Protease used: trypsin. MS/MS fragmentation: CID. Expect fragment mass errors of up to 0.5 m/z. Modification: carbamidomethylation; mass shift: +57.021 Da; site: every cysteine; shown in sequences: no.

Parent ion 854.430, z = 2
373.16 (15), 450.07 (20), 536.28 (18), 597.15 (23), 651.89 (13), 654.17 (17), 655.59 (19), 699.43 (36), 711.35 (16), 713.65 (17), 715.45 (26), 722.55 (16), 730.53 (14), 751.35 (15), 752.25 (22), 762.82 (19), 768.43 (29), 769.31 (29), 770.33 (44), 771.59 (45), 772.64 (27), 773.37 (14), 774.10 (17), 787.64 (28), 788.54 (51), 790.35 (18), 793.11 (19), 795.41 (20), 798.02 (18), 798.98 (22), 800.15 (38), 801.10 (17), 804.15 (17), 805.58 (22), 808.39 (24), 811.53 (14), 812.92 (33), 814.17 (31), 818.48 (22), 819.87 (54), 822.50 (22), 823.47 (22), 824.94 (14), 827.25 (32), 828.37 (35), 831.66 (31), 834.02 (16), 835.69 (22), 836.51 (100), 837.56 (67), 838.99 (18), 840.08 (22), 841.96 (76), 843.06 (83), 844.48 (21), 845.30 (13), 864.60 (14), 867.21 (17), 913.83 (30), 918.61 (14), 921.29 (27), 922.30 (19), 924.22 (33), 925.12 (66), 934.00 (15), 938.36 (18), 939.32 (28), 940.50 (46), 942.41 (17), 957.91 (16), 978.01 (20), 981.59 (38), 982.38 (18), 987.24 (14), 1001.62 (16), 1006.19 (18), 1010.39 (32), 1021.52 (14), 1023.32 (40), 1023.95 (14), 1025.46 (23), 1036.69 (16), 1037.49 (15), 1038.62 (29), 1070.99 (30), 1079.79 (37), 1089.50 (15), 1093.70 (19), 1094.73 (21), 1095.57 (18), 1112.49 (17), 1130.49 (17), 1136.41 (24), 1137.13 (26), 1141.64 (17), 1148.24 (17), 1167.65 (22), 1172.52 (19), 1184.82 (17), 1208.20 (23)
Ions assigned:
b9 940.50
b7 770.33
b6 699.43
y6 768.43
y4 597.15
b8-H2O 823.47
y3 450.07
y10 1172.52
b11-H2O 1093.70
y8 938.36
b5 536.28
y5 654.17
y7 867.21
b10-H2O 1036.69
Best candidate: [Gln->pyro-Glu]-QIVVIYAAVNGFCDR, 0.99
Mods: cyclisation to pyroglutamate on the N-terminus
Calculated monoisotopic mass: 1706.8450 Da
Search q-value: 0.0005
Order not shown by the fragments: Q1-I5, C13-R15